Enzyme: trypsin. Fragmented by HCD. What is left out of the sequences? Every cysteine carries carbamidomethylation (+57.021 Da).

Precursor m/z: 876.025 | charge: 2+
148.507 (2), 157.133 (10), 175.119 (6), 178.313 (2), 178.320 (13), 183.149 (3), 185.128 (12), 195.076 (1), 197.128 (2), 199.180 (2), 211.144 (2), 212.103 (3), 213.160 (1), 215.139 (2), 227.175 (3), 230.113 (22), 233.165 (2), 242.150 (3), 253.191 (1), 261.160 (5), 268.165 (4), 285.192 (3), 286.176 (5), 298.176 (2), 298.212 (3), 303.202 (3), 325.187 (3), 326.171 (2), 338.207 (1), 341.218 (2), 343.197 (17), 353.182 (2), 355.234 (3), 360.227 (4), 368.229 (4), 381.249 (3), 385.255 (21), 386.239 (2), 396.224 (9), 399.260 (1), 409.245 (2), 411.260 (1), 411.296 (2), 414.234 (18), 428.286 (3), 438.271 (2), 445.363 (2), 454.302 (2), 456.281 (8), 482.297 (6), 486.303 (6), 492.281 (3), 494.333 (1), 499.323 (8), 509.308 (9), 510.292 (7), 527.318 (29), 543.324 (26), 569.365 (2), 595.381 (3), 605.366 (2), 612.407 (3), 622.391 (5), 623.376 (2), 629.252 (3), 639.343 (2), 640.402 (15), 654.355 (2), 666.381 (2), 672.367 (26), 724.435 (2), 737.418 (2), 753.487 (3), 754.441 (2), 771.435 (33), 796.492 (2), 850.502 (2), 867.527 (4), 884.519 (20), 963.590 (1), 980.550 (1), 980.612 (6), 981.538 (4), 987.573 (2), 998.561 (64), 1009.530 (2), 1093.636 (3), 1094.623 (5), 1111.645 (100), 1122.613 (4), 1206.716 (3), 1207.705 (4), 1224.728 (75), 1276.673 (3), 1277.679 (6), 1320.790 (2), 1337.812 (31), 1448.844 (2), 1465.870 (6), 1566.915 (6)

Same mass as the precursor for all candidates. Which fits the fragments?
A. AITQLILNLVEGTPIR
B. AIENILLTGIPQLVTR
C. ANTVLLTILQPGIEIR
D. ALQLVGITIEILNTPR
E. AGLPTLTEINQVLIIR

A

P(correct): 99%
Assigned peaks:
1111.645  y10
1224.728  y11
998.561  y9
771.435  y7
1337.812  y12
527.318  b5
672.367  y6
543.324  y5
230.113  TQ internal
385.255  y3
884.519  y8
414.234  b4
343.197  ITQ internal
640.402  b6
185.128  b2
157.133  a2
396.224  b4-H2O
509.308  b5-H2O
499.323  a5
456.281  ITQL internal
510.292  b5-NH3
980.612  b9
486.303  y4
1465.870  y13
1566.915  y14
175.119  y1
622.391  b6-H2O
286.176  b3
1094.623  y10-NH3
368.229  y3-NH3
268.165  b3-H2O
1207.705  y11-NH3
981.538  y9-NH3
867.527  b8
753.487  b7
242.150  QL internal
1093.636  y10-H2O
212.103  TQ-H2O internal
325.187  ITQ-H2O internal
612.407  a6
355.234  QLI internal
227.175  LI internal
183.149  PI-CO internal
1206.716  y11-H2O
1448.844  y13-NH3
341.218  ILN internal
623.376  b6-NH3
215.139  IT internal
199.180  LI-CO internal
197.128  IT-H2O internal
850.502  b8-NH3
211.144  PI internal
654.355  y6-H2O
1320.790  y12-NH3
454.302  LILN internal
724.435  y13-H2O(2+)
386.239  a4
213.160  LV internal
980.550  y9-H2O
963.590  b9-NH3